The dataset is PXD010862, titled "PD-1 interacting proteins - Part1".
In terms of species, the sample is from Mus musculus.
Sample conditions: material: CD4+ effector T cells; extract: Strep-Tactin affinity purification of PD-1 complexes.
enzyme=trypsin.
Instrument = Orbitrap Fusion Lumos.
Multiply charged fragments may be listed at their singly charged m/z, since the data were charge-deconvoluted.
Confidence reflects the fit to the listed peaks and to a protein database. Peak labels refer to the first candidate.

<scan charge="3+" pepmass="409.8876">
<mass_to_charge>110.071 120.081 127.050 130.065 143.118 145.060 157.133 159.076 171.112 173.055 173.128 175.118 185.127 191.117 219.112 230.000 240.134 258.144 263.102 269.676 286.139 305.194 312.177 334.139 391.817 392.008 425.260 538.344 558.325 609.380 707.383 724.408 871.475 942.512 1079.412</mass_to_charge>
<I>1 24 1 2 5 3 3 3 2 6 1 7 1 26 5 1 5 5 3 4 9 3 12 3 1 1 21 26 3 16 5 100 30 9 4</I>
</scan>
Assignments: 175.118: y1 | 312.177: y2 | 425.260: y3 | 538.344: y4 | 269.676: y4 2+ | 609.380: y5 | 305.194: y5 2+ | 724.408: y6 | 871.475: y7 | 942.512: y8 | 173.055: b2 | 286.139: b3 | 707.383: y6-NH3 | 145.060: a2 | 258.144: a3 | 143.118: int. GL-CO | 157.133: int. LA-CO | 171.112: int. GL | 185.127: int. LA | 191.117: int. AF-CO | 219.112: int. AF | 263.102: int. FN[+0.9840] | 334.139: int. AFN[+0.9840] | 110.071: imm. H | 120.081: imm. F
Candidates:
1. DGLAFN[+0.9840]ALIHR (99%)
Mods: deamidation on N6
Theoretical neutral mass: 1226.6408 Da
Intensity explained: 93%
Cleavages seen: 9 of 10
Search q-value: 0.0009